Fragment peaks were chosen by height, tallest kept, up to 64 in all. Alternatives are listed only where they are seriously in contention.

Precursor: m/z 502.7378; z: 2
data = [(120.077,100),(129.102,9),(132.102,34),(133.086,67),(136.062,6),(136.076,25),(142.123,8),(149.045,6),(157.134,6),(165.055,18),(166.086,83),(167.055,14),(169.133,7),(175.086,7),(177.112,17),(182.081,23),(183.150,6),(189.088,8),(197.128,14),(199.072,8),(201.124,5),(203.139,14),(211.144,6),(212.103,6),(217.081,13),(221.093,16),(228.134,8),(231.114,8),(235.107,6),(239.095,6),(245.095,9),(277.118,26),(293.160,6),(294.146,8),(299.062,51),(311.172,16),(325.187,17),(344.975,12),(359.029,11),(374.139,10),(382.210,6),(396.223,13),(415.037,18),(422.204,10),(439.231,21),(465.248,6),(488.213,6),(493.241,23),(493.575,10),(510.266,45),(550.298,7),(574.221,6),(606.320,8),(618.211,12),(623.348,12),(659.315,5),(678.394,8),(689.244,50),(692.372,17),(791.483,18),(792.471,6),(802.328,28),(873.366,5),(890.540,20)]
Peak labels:
* 132.102 = y1
* 203.139 = y2
* 618.211 = b5
* 689.244 = b6
* 802.328 = b7
* 873.366 = b8
Proposed sequence: DPM[+15.9949]EEALAL
ID confidence: probable, 90%
Modified residues: oxidation on M3
Calculated monoisotopic mass: 1003.4532 Da
Cleavages seen: 4 of 8
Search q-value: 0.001

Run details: The sample was sourced from Homo sapiens. The sample: strain: C1R.B*35:01; material: B-lymphoblastoid cells; genotype: transfected with HLA-B*35:01; treatment: uninfected; extract: HLA class I peptides immunopurified with W6/32 antibody; fraction: pool 6. Was there a digestion step? No, the peptides were measured without protease treatment. Run on Q Exactive.